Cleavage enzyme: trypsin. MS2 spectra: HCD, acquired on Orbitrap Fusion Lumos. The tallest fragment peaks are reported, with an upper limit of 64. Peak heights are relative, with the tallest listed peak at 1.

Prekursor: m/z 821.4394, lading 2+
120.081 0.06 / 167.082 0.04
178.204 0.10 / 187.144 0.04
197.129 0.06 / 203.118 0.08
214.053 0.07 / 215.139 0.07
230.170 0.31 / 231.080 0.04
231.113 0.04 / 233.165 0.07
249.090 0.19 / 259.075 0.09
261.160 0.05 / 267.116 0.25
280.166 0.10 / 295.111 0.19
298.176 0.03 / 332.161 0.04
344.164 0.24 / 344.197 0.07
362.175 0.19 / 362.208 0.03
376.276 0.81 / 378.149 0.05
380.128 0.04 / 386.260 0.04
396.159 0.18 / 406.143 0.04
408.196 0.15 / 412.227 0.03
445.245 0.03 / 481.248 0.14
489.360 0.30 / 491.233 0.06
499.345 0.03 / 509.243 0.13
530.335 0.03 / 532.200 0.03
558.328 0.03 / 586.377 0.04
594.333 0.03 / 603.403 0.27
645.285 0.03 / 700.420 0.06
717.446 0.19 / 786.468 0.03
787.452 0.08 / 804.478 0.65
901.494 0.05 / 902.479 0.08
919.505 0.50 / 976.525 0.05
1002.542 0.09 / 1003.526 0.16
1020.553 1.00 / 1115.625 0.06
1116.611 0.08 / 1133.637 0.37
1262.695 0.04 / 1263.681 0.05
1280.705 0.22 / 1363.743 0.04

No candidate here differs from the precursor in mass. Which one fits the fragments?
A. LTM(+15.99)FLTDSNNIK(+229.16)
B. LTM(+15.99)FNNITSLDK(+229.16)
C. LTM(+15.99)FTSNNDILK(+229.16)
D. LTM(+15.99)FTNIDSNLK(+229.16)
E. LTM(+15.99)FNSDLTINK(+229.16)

A, i.e. LTM(+15.99)FLTDSNNIK(+229.16). How many b and y ions does each candidate match? 12 for A, 6 for B, 7 for C, 8 for D and 7 for E.

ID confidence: near certain, 99%
Peaks accounted for: 376.28 -> y1 | 489.36 -> y2 | 603.40 -> y3 | 717.45 -> y4 | 804.48 -> y5 | 919.51 -> y6 | 1020.55 -> y7 | 1133.64 -> y8 | 1280.71 -> y9 | 215.14 -> b2 | 362.18 -> b3 | 509.24 -> b4 | 586.38 -> y3-NH3 | 700.42 -> y4-NH3 | 786.47 -> y5-H2O | 787.45 -> y5-NH3 | 901.49 -> y6-H2O | 902.48 -> y6-NH3 | 1002.54 -> y7-H2O | 1003.53 -> y7-NH3 | 1115.63 -> y8-H2O | 1116.61 -> y8-NH3 | 1262.70 -> y9-H2O | 1263.68 -> y9-NH3 | 1363.74 -> y10-CH4SO | 197.13 -> b2-H2O | 298.18 -> b3-CH4SO | 344.16 -> b3-H2O | 445.25 -> b4-CH4SO | 491.23 -> b4-H2O | 558.33 -> b5-CH4SO | 187.14 -> a2 | 481.25 -> a4 | 231.08 -> internal TM(+15.99)-H2O | 233.17 -> internal FL-CO | 249.09 -> internal TM(+15.99) | 261.16 -> internal FL | 267.12 -> internal M(+15.99)F-CO | 295.11 -> internal M(+15.99)F | 344.20 -> internal FLT-H2O | 362.21 -> internal FLT | 378.15 -> internal TM(+15.99)F-H2O | 396.16 -> internal TM(+15.99)F | 408.20 -> internal M(+15.99)FL | 120.08 -> imm(F) | 230.17 -> tag ion